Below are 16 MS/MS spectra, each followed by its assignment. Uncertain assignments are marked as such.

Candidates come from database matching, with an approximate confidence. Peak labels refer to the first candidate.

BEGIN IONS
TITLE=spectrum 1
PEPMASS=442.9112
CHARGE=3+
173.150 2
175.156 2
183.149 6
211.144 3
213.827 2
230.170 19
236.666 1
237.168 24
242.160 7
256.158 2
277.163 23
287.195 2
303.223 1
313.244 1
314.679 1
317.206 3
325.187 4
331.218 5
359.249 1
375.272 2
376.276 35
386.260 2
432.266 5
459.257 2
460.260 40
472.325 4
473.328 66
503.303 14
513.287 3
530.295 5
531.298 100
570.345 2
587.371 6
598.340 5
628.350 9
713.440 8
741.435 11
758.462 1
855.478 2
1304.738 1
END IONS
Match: none found

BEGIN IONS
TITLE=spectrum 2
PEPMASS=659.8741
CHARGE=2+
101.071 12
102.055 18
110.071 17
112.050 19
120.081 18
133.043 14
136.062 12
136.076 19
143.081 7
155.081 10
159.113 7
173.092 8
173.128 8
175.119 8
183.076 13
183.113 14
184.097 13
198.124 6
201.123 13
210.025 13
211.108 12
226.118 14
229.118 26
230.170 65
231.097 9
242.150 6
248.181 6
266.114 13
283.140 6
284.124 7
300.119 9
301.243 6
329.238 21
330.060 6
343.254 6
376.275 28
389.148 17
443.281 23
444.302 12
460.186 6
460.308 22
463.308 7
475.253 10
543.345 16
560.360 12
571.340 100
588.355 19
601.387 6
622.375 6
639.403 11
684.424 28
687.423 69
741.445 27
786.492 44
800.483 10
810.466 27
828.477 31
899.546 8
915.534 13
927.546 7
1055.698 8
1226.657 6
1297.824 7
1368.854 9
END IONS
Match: unassigned

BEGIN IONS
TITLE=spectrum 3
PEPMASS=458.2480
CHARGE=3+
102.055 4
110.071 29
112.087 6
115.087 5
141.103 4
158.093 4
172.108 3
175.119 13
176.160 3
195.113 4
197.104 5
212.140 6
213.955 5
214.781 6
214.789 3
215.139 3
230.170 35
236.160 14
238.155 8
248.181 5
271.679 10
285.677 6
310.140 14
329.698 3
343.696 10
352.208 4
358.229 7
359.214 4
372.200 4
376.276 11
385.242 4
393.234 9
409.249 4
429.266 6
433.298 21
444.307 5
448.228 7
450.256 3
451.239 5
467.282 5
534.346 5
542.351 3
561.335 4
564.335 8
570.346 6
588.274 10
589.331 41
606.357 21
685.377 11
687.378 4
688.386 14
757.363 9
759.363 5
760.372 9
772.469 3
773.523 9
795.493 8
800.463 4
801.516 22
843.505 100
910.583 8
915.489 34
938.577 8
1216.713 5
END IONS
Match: unknown

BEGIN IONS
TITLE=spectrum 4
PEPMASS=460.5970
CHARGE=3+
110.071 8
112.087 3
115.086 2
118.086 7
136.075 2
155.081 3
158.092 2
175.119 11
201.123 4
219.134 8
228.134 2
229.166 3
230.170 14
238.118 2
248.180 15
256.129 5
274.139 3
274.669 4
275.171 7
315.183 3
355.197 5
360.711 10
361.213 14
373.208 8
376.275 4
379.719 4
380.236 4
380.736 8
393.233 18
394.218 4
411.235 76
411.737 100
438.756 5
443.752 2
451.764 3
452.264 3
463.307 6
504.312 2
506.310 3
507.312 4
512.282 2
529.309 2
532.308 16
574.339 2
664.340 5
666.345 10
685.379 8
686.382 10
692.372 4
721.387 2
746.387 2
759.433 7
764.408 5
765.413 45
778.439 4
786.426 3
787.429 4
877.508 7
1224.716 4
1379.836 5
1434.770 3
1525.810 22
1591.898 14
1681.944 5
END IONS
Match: not identified

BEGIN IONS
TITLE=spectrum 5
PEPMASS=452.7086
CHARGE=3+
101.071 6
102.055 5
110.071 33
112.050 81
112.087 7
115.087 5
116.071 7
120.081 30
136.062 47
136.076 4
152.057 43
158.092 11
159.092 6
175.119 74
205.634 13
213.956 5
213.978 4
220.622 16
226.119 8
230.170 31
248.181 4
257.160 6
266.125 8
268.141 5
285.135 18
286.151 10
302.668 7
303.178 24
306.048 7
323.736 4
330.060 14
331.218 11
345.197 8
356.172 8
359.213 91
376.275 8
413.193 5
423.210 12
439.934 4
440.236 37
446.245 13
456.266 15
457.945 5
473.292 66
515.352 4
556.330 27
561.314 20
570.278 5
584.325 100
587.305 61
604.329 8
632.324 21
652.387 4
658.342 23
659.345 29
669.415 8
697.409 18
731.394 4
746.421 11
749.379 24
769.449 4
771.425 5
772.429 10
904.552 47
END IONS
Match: unassigned

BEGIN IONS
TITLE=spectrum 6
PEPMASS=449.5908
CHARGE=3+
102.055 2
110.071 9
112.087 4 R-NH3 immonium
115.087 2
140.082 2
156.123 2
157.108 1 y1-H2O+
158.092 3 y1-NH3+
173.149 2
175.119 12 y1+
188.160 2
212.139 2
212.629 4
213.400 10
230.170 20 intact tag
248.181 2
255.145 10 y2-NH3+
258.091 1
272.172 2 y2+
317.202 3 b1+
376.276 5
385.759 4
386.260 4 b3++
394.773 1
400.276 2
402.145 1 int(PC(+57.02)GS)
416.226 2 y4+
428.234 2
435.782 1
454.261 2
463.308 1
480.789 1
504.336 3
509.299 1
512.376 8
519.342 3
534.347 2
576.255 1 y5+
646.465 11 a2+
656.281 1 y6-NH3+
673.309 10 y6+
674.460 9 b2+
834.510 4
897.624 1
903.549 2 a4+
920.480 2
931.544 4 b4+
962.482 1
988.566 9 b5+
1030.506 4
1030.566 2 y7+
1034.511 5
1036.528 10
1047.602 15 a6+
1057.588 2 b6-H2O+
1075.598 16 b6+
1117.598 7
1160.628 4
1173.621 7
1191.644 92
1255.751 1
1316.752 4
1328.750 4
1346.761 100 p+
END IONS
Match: (+229.16)-SK(+229.16)PC(+57.02)GSPR
Match confidence: firm
Alternative assignments: -
Modifications: a TMT 6/10/11-plex tag on the N-terminus, a TMT 6/10/11-plex tag on K2 and carbamidomethylation on C4 | Explained intensity: 53% | Order taken from the database: none

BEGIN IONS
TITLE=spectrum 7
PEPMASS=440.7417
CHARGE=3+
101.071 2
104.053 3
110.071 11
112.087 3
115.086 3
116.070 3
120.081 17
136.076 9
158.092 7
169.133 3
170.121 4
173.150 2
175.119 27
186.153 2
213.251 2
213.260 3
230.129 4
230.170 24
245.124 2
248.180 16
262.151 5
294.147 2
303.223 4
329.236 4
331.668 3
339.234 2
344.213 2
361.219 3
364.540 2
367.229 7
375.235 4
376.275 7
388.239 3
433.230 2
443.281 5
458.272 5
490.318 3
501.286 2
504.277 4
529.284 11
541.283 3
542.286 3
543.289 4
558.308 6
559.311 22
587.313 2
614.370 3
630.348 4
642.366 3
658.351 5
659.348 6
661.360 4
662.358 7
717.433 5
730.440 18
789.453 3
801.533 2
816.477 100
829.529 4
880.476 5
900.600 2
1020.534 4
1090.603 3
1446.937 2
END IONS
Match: unknown

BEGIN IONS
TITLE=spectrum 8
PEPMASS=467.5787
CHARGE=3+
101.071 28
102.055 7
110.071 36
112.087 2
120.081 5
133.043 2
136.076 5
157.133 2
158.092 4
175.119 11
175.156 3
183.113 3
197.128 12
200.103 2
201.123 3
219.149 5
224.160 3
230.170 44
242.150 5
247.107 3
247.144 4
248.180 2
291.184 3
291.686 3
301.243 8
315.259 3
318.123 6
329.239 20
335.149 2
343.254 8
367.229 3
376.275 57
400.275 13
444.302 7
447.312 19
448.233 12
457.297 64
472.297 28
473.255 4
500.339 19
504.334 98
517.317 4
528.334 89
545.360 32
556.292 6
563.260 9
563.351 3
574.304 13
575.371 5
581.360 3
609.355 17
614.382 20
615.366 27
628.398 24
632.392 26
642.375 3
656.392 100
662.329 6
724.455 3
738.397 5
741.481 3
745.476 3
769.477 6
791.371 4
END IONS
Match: no confident match

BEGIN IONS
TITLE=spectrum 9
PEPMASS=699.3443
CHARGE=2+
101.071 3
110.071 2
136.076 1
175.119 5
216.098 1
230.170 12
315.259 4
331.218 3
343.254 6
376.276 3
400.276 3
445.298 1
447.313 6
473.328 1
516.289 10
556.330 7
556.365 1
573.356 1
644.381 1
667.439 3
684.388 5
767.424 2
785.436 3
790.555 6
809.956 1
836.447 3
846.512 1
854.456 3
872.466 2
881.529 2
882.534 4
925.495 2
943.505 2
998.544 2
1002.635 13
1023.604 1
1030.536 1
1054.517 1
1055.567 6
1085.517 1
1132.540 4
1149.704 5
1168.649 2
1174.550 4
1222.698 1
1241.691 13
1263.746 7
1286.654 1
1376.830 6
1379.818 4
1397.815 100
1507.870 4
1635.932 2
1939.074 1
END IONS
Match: none found

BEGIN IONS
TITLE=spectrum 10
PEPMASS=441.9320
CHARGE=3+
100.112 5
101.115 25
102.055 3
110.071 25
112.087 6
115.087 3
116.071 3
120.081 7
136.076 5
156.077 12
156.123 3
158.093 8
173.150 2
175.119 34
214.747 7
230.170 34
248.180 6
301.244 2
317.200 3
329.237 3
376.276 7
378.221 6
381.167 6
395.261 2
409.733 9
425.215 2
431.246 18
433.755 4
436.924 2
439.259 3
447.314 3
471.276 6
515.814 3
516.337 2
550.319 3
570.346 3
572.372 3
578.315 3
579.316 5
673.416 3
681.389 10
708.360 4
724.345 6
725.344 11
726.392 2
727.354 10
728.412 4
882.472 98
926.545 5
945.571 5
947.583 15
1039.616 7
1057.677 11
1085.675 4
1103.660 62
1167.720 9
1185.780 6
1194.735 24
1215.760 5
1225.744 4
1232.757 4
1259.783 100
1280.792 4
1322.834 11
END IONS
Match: not identified

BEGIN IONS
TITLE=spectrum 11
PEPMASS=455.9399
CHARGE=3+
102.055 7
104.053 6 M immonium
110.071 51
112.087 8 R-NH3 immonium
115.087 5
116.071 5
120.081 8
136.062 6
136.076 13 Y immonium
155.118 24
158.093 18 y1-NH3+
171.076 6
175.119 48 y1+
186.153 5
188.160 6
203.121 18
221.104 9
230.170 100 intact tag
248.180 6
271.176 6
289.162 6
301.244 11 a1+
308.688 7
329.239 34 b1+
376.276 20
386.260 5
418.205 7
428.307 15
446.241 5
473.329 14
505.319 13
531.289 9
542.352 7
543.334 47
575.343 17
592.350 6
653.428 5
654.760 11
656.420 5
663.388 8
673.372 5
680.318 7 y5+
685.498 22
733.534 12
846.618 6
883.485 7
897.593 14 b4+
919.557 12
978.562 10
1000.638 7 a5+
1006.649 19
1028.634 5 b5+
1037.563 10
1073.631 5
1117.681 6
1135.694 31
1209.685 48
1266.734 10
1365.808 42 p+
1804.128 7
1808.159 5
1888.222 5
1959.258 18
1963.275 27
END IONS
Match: (+229.16)-VK(+229.16)PNMYR
Match confidence: fair
Alternative assignments: -

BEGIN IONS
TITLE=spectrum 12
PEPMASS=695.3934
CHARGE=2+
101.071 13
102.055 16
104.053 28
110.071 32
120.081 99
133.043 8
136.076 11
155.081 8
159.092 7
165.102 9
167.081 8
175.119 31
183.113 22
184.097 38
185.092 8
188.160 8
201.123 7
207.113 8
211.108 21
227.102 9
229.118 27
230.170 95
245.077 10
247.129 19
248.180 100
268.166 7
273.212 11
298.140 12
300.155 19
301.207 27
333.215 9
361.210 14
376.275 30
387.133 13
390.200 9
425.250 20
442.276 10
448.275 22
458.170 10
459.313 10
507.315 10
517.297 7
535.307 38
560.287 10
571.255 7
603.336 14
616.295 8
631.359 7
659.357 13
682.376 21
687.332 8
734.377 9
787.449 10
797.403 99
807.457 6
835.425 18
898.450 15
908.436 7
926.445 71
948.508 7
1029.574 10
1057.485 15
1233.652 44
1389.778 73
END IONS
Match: unassigned

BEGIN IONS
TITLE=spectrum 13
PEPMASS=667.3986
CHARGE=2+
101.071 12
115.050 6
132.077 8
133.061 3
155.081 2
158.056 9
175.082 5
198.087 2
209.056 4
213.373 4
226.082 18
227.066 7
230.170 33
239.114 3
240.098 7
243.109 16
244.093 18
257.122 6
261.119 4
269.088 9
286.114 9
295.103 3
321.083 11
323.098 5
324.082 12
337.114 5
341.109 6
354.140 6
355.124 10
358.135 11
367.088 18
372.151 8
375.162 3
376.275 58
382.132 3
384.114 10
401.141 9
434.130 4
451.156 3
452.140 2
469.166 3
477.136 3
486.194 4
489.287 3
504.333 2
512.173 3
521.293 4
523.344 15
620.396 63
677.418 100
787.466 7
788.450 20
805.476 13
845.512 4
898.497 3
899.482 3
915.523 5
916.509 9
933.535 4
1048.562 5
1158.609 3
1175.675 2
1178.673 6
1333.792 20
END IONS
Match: no peptide assigned

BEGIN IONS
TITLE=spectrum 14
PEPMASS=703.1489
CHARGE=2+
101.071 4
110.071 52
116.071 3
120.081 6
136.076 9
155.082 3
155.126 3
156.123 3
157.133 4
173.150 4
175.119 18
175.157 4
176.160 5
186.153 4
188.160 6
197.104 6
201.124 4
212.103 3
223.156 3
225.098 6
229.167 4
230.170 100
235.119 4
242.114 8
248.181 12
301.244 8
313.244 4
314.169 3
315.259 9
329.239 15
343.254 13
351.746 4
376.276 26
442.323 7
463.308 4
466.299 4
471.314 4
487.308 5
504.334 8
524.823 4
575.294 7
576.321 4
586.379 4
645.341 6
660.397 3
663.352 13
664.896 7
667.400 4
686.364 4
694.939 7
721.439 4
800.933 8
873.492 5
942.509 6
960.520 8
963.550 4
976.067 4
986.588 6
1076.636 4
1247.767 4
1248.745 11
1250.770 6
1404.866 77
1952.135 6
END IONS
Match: not identified

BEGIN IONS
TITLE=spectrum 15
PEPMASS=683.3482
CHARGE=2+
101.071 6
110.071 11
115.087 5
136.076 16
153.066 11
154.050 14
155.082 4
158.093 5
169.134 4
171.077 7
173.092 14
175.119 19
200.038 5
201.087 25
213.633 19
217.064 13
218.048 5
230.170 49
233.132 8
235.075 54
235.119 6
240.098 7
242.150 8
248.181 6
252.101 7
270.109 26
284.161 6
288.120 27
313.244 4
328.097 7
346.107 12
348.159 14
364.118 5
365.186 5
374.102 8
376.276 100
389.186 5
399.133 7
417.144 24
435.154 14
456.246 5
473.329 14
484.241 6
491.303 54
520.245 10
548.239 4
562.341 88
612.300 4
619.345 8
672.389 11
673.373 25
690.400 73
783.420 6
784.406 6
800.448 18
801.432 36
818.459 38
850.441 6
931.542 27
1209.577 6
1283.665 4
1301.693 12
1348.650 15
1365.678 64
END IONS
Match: unassigned

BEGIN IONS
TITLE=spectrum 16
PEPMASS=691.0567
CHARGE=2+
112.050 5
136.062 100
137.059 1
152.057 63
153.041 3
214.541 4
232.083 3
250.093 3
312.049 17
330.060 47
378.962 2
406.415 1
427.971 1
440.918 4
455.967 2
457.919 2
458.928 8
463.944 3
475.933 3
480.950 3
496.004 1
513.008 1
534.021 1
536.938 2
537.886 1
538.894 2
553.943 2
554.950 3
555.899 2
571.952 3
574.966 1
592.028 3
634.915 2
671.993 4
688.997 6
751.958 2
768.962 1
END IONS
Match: not identified

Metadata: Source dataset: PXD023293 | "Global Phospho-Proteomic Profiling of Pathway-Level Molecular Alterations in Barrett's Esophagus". The sample was sourced from Homo sapiens. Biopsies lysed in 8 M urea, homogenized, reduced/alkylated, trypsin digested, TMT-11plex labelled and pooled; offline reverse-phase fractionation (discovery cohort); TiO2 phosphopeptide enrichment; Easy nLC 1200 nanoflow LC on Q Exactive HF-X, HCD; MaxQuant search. Digestion protease: trypsin. The instrument used was Q Exactive HF-X. Peaks come from MaxQuant's processed lists, in which most multiply charged fragments are given as 1+.